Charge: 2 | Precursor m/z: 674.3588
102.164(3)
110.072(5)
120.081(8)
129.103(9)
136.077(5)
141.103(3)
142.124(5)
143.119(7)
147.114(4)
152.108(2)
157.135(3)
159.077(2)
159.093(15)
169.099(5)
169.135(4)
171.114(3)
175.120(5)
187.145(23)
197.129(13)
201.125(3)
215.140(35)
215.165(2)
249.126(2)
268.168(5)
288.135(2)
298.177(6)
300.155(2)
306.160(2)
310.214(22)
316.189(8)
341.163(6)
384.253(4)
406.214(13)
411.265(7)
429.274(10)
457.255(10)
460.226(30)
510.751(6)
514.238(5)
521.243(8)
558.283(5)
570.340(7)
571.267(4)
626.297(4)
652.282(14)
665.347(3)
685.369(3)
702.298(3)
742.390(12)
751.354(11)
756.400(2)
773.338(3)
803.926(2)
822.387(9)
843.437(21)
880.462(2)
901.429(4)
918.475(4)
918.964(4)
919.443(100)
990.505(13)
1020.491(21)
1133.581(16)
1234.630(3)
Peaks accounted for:
y9: 919.443
b2: 215.140
y9(2+): 460.226
a2: 187.145
b3-H2O: 310.214
y10: 1020.491
y11: 1133.581
y6: 652.282
y4: 406.214
b2-H2O: 197.129
y7: 751.354
b4: 429.274
y8: 822.387
y1-H2O: 129.103
int(TLT): 316.189
y5: 521.243
int(AV-CO): 143.119
b4-H2O: 411.265
y10(2+): 510.751
int(TLT-H2O): 298.177
int(PA): 169.099
y11-H2O(2+): 558.283
int(PAV): 268.168
int(PAVMD): 514.238
y1: 147.114
y9-H2O: 901.429
int(AV): 171.114
int(PA-CO): 141.103
prec-H2O(2+): 665.347
y12: 1234.630
y2-NH3: 201.125
Peptide: LTLTPAVMDGMAK, 99%
Mods: none
Bond coverage: 10 of 12
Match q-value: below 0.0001
Source protein: Gamma-glutamyl phosphate reductase (proA, A0A4P6HM51)
Residues: 71-83
Neutral mass: 1346.703 Da
Stretches of unproven order: G10-A12
Further peaks fit a co-eluting peptide: ATWFTGDIPAGGR [z=2] - y1 175.120, y5 457.255, y6 570.340, y7 685.369, y8 742.390, y9 843.437, y10 990.505

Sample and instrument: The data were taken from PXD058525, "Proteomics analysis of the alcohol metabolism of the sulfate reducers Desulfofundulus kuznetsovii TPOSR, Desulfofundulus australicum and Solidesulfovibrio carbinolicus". Protein cleavage by trypsin. Fragment spectra were generated by HCD and measured on Orbitrap Exploris 480.